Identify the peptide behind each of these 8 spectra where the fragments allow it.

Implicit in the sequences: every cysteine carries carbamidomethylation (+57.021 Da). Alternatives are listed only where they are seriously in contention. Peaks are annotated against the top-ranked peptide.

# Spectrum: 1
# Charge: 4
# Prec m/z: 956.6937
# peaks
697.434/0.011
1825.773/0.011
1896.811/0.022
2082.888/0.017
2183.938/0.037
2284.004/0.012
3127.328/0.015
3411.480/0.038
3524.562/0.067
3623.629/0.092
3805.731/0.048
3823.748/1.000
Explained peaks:
697.434: b6+
1825.773: y13+
1896.811: y14+
2082.888: y15+
2183.938: y16+
3127.328: y24+
3411.480: y26+
3524.562: y27+
3623.629: y28+
3823.748: p+
Sequence: SLVLQRPQTWGDCVTWACHHWHTQYCNNIR
Probability correct: 90%
Molecular formula: C167H243N53O46S3
Neutral mass: 3822.746 Da

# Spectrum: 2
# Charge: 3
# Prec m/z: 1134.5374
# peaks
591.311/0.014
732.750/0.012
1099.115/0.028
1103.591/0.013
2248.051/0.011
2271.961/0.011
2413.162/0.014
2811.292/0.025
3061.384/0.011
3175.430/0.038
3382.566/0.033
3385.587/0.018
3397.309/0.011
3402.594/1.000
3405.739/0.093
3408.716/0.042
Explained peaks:
591.311: b5+
2413.162: b21+
2811.292: y25+
3061.384: y27+
3175.430: y28+
Sequence: ILNYSPESLHYMVHILQASTDTGTGSCNHR
Probability correct: 60%
Neutral mass: 3400.590 Da

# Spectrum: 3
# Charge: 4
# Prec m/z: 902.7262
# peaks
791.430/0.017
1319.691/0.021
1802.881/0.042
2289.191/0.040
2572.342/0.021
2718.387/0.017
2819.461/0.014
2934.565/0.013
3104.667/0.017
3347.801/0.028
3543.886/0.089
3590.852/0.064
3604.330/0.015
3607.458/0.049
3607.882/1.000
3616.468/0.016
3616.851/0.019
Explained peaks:
791.430: y7+
1319.691: y12+
2289.191: b20+
2718.387: b24+
2934.565: y26+
3104.667: y28+
3607.882: p+
Sequence: NM(ox)LEAVHIIHQHGIVHSDLKPANFVIVDGM(ox)LK
Probability correct: 60%
Neutral mass: 3606.876 Da

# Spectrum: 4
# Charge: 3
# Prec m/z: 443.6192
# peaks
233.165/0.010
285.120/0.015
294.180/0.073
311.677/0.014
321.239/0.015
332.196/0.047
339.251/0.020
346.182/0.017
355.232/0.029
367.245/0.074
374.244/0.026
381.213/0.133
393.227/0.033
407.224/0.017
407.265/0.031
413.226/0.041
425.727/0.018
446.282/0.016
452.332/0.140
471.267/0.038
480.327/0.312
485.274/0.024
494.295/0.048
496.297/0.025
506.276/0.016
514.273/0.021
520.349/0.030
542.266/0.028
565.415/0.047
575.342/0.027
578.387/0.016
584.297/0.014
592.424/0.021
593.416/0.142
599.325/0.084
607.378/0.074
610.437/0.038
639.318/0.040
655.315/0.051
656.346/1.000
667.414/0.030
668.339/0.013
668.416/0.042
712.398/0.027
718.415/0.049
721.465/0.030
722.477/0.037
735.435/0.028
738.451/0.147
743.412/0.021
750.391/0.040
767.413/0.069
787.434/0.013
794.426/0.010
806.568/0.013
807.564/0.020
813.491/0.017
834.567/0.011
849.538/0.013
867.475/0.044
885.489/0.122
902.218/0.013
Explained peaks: none made
Sequence: unassigned
Neutral mass: 1327.836 Da

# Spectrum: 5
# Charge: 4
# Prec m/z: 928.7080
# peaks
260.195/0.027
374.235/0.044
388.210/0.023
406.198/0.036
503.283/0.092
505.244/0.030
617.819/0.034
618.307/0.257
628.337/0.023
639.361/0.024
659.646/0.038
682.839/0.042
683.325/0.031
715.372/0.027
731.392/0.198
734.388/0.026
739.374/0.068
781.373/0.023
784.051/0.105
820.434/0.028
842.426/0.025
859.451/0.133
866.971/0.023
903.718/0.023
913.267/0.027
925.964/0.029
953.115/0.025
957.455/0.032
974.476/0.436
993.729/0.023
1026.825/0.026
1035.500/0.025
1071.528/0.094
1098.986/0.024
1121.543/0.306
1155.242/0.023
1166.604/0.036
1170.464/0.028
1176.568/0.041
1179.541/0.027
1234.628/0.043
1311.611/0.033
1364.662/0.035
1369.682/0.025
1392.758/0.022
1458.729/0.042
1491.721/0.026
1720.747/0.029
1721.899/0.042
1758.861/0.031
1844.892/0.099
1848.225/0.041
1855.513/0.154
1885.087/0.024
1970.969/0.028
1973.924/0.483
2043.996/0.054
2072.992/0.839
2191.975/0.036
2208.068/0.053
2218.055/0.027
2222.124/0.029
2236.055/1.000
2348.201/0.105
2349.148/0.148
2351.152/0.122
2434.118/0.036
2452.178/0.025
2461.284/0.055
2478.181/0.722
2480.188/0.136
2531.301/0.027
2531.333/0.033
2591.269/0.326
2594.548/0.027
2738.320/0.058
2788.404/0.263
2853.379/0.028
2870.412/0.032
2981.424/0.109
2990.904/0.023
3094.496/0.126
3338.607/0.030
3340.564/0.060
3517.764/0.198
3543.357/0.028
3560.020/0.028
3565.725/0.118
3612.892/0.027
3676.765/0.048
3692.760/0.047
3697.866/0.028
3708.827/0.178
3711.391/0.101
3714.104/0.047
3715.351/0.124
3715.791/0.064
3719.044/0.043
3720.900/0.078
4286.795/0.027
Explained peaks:
260.195: y2+
374.235: y3+
388.210: b3+
406.198: YIE internal
503.283: y4+
617.819: y10++
618.307: y5+
683.325: b11++
731.392: y6+
842.426: y7-NH3+
859.451: y7+
925.964: y15-NH3++
957.455: y8-NH3+
974.476: y8+
1121.543: y9+
1179.541: b9+
1234.628: y10+
1369.682: b22++
1458.729: y12-H2O+
1844.892: b15+
1973.924: b16+
2072.992: b17+
2208.068: a18+
2218.055: b18-H2O+
2236.055: b18+
2349.148: b19+
2478.181: b20+
2591.269: b21+
2738.320: b22+
2853.379: b23+
2981.424: b24+
3094.496: b25+
3338.607: b27+
3565.725: b29+
Sequence: IHHELNQFCSVHTLQEVYIELFDQIDENLK
Probability correct: 99%
Molecular formula: C166H251N43O52S
Neutral mass: 3710.803 Da

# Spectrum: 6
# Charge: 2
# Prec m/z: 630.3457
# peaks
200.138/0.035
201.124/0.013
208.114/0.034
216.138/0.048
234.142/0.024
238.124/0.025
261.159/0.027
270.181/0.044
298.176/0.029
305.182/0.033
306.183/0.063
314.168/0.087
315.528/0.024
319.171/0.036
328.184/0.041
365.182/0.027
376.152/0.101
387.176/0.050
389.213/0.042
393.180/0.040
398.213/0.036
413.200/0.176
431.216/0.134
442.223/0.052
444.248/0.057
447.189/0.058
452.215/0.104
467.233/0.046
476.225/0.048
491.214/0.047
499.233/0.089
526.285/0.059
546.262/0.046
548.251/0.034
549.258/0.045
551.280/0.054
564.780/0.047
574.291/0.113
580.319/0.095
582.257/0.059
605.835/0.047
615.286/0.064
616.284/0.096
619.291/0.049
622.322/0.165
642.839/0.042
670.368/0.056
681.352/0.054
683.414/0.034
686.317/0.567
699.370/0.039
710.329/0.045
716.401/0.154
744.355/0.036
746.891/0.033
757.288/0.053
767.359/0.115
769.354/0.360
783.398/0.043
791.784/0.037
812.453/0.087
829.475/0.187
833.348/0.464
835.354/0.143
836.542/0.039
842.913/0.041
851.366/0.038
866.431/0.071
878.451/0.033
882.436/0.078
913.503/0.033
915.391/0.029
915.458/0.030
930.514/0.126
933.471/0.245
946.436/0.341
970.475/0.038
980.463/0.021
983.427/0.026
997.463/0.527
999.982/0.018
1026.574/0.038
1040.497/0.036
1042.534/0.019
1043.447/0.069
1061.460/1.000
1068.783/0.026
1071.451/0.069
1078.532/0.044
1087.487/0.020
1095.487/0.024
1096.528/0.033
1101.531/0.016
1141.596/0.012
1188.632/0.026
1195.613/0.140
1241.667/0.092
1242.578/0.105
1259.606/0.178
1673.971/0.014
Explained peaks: none made
Sequence: not identified
Neutral mass: 1258.677 Da

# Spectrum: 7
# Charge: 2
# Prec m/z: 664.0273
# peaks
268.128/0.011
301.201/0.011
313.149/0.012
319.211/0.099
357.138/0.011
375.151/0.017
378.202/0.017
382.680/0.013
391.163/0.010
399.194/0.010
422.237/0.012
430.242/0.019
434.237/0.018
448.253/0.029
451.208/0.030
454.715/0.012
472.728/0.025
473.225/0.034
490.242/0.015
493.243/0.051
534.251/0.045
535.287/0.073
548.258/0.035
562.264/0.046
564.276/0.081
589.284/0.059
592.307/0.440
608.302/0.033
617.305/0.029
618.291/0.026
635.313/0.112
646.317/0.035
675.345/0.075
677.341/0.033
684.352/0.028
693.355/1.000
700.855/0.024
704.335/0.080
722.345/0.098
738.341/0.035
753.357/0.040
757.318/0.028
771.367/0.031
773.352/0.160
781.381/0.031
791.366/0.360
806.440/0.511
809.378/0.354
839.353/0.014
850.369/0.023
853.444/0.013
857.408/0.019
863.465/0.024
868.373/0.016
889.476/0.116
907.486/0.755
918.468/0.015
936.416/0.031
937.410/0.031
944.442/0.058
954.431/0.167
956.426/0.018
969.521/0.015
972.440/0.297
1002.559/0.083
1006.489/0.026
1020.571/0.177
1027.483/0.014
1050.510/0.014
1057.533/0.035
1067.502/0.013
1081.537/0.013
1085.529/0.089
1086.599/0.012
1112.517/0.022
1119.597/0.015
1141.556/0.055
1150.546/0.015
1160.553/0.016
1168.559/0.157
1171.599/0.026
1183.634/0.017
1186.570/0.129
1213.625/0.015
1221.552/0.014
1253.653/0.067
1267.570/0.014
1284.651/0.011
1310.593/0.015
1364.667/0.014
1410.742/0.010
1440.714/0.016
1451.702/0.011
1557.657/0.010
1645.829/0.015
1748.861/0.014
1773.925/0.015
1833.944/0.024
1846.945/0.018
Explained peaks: none made
Sequence: not identified
Neutral mass: 1326.040 Da

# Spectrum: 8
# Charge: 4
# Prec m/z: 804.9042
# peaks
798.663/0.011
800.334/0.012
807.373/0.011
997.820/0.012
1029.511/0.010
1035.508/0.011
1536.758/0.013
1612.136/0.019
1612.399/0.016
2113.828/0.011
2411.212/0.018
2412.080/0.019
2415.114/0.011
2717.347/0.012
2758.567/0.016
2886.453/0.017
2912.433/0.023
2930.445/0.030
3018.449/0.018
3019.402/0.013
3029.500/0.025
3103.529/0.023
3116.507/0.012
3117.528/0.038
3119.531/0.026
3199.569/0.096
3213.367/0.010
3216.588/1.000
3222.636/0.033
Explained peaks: none made
Sequence: unassigned
Neutral mass: 3215.588 Da

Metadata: The sample was obtained from Mus musculus. The study examines the role of Lima1 in mouse embryos and pluripotent stem cells, including its control by the naive pluripotency circuit and its function in membrane blebbing and mitochondrial energetics. This proteomics dataset identifies potential Lima1 interactors by proximity-dependent biotinylation followed by enrichment of biotinylated peptides. The digestion used trypsin. Instrument = timsTOF Pro. The software merged each recognised isotope cluster into one peak at charge 1.